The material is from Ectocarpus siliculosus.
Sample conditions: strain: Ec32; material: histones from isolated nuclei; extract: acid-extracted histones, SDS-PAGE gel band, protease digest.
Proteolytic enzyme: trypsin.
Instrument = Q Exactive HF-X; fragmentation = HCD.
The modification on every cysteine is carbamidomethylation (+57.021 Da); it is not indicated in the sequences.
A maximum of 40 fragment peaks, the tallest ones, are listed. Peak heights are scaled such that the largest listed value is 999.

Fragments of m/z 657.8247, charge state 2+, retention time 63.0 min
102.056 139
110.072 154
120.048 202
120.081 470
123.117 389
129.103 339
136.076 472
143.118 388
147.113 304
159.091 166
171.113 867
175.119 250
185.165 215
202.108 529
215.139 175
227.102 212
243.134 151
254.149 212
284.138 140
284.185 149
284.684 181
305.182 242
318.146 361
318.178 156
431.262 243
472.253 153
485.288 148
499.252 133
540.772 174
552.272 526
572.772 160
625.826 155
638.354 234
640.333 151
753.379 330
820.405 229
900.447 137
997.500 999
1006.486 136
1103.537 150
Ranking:
1. GLM[Oxidation]PFN[Deamidated]GYISAK | very strong, 99%
Molecular formula: C60H91N13O18S; Theoretical neutral mass: 1313.6326 Da; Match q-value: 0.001; Protein: Eukaryotic elongation factor-1 B beta (EEF1Bbeta, D8LPS7); Position in protein: 12-23; Protein's organism: Ectocarpus siliculosus; Observed mass: 1313.635 Da
Fragment annotation:
ion	m/z
imm(F)	120.081
y_1-18	129.103
imm(Y)	136.076
a_2	143.118
y_1	147.113
b_2	171.113
b_3-64	254.149
y_3	305.182
b_3	318.146
y_9(2+)	499.252
y_10-64(2+)	540.772
y_10(2+)	572.772
parent-64(2+)	625.826
y_6	638.354
y_7	753.379
y_8	900.447
y_9	997.500